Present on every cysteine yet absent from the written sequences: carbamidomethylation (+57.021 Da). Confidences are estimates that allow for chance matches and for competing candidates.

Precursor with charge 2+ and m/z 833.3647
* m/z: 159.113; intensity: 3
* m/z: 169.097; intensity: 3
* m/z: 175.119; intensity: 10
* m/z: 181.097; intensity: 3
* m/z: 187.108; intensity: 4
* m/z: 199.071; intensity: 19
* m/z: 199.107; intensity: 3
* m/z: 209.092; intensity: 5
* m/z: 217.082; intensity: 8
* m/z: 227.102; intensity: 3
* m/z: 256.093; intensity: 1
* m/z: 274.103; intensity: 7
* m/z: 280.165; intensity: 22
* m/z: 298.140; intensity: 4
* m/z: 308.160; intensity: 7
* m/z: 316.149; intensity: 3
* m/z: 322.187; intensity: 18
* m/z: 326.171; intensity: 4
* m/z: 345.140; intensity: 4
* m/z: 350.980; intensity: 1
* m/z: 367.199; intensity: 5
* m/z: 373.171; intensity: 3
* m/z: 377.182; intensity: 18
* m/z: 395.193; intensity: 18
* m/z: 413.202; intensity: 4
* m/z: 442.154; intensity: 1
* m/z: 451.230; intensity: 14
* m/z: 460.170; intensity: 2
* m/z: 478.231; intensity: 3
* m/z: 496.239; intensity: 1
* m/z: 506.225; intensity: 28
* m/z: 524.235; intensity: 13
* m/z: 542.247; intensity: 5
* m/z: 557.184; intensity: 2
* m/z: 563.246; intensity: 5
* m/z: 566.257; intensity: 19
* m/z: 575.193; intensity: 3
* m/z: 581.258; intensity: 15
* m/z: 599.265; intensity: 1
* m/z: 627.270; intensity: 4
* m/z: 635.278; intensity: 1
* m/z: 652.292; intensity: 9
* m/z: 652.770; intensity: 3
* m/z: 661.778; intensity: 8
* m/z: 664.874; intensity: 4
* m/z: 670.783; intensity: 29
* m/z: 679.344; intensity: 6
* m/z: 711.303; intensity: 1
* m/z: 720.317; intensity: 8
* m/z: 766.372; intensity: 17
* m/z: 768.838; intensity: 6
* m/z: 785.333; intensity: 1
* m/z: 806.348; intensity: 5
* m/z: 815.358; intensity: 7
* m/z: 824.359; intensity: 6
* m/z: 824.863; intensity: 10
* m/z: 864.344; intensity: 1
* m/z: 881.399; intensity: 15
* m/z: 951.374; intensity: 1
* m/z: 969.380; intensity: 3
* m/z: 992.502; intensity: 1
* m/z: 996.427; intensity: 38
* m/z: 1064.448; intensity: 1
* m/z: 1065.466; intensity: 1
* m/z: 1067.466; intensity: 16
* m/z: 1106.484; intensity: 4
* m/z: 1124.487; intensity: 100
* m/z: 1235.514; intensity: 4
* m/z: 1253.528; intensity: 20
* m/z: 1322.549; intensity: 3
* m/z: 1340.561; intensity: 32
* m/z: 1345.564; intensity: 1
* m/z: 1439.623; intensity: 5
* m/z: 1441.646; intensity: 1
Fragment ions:
- y1 +R, 175.119
- y2 +F, 322.187
- y3 +E, 451.230
- y4 +D, 566.257
- y5 +L, 679.344
- y6 +S, 766.372
- y7 +D, 881.399
- y8 +D, 996.427
- y9 +A, 1067.466
- y10 +G, 1124.487
- y11 +E, 1253.528
- y11++, 627.270
- y12 +S, 1340.561
- y12++, 670.783
- y13 +V, 1439.623
- y13++, 720.317
- y14++ +P, 768.838
- b2 +EP, 227.102
- b3 +V, 326.171
- b4 +S, 413.202
- b5 +E, 542.247
- b6 +G, 599.265
- b8 +AD, 785.333
- y10-H2O, 1106.484
- y11-H2O, 1235.514
- y12-H2O, 1322.549
- y12-H2O++, 661.778
- b2-H2O, 209.092
- b3-H2O, 308.160
- b4-H2O, 395.193
- b5-H2O, 524.235
- b6-H2O, 581.258
- b7-H2O, 652.292
- b10-H2O, 969.380
- a2, 199.107
- parent-H2O++, 824.359
- internal-VS-CO, 159.113
- internal-VS-H2O, 169.097
- internal-VS, 187.108
- internal-SE-H2O, 199.071
- internal-SE, 217.082
- internal-SEG-H2O, 256.093
- internal-SEG, 274.103
- internal-VSE-H2O, 298.140
- internal-VSE, 316.149
- internal-SEGA, 345.140
- internal-VSEG, 373.171
- parent-H2O++ isotope, 824.863
Best candidate: EPVSEGADDSLDEFR
Probability correct: 0.99
Alternatives: none
PTMs: none
Precursor mass error: -1.0 ppm
Intensity explained: 82%
Bonds covered: 14 of 14
Protein's organism: Homo sapiens
Observed mass: 1664.715 Da

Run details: Sample: Homo sapiens. Peptide fragmentation: HCD.